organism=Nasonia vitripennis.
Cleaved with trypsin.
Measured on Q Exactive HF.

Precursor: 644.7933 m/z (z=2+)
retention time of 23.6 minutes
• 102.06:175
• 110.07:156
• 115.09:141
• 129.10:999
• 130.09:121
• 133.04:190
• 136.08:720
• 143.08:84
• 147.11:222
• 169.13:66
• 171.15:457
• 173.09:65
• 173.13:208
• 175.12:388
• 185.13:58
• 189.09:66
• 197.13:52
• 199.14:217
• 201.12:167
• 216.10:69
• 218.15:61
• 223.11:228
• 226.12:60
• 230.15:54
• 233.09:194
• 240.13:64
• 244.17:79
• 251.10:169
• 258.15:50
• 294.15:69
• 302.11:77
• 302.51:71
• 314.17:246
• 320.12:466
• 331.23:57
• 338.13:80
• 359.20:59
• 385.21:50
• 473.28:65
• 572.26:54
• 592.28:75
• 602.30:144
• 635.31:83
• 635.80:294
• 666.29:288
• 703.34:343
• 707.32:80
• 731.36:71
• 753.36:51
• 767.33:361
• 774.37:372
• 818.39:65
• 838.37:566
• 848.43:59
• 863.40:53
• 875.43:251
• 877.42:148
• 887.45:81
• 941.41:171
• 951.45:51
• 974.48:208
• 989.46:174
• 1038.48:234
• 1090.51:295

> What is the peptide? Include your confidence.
{"YSSLATNETM[Oxidation]R": "very high, 99%"}

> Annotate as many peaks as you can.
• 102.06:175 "imm(E)"
• 110.07:156 "none"
• 115.09:141 "none"
• 129.10:999 "none"
• 130.09:121 "none"
• 133.04:190 "none"
• 136.08:720 "imm(Y)"
• 143.08:84 "none"
• 147.11:222 "none"
• 169.13:66 "none"
• 171.15:457 "none"
• 173.09:65 "none"
• 173.13:208 "none"
• 175.12:388 "y1"
• 185.13:58 "none"
• 189.09:66 "none"
• 197.13:52 "none"
• 199.14:217 "none"
• 201.12:167 "none"
• 216.10:69 "none"
• 218.15:61 "none"
• 223.11:228 "a2"
• 226.12:60 "none"
• 230.15:54 "none"
• 233.09:194 "b2-H2O"
• 240.13:64 "none"
• 244.17:79 "none"
• 251.10:169 "b2"
• 258.15:50 "none"
• 294.15:69 "none"
• 302.11:77 "none"
• 302.51:71 "none"
• 314.17:246 "none"
• 320.12:466 "b3-H2O"
• 331.23:57 "none"
• 338.13:80 "b3"
• 359.20:59 "none"
• 385.21:50 "none"
• 473.28:65 "none"
• 572.26:54 "none"
• 592.28:75 "none"
• 602.30:144 "none"
• 635.31:83 "none"
• 635.80:294 "none"
• 666.29:288 "y5"
• 703.34:343 "none"
• 707.32:80 "none"
• 731.36:71 "none"
• 753.36:51 "none"
• 767.33:361 "y6"
• 774.37:372 "y7-CH4SO"
• 818.39:65 "none"
• 838.37:566 "y7"
• 848.43:59 "none"
• 863.40:53 "none"
• 875.43:251 "none"
• 877.42:148 "none"
• 887.45:81 "y8-CH4SO"
• 941.41:171 "none"
• 951.45:51 "y8"
• 974.48:208 "y9-CH4SO"
• 989.46:174 "none"
• 1038.48:234 "y9"
• 1090.51:295 "none"

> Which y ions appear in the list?
y1, y5, y6, y7, y8 and y9.

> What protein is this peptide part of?
GH18 domain-containing protein (A0A7M7T6H6), residues 123 to 133 (other genes whose proteins hold it: 4).